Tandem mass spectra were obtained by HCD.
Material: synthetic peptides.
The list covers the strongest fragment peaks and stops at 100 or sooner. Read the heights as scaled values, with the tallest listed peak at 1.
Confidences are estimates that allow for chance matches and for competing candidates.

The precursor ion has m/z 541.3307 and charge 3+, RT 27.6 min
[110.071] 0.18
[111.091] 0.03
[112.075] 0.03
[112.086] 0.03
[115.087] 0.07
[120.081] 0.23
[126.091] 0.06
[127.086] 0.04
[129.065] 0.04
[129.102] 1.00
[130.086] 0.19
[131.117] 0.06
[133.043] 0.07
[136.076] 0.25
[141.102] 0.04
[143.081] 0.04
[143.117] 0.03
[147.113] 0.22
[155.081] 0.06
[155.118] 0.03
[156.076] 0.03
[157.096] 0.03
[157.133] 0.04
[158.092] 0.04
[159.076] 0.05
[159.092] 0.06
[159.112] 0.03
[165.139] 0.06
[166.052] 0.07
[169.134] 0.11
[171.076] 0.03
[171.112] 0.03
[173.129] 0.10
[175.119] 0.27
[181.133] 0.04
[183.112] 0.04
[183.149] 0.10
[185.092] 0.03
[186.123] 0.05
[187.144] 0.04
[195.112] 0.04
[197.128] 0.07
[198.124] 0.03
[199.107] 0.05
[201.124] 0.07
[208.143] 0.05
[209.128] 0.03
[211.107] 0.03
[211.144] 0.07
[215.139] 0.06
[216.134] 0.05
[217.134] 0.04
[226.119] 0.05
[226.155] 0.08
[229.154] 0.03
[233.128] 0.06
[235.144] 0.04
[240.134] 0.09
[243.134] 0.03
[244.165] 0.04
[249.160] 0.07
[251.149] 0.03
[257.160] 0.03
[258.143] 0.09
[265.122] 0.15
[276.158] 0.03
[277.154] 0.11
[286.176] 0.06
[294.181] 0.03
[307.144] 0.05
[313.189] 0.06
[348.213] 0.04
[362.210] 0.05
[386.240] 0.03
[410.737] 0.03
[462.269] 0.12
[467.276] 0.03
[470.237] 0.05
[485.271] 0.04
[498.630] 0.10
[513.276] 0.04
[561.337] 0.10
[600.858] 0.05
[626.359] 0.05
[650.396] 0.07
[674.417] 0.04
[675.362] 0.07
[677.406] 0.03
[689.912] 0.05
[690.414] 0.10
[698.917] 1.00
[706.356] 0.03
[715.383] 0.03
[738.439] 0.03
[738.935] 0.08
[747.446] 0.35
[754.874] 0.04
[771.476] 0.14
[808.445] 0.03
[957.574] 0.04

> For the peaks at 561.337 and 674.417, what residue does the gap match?
It works out to 113.080, which fits leucine or isoleucine (L/I) (residue mass 113.084).

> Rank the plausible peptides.
KPPVSRSVPLVTSVR
Conf.: 0.99
Lower-ranked matches: none found

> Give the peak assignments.
112.09 -> Imm-R-NH3; 158.09 -> y1-NH3; 175.12 -> y1; 208.14 -> b2-H2O; 209.13 -> b2-NH3; 226.16 -> b2; 257.16 -> y2-NH3; 294.18 -> internal PPV; 386.24 -> y7 2+; 462.27 -> y4; 498.63 -> y14 3+; 561.34 -> y5; 600.86 -> y11 2+; 626.36 -> internal PVSRSV; 650.40 -> y12 2+; 674.42 -> y6; 689.91 -> y13-H2O 2+; 698.92 -> y13 2+; 738.44 -> y14-H2O 2+; 738.94 -> y14-NH3 2+; 747.45 -> y14 2+; 771.48 -> y7; 957.57 -> y9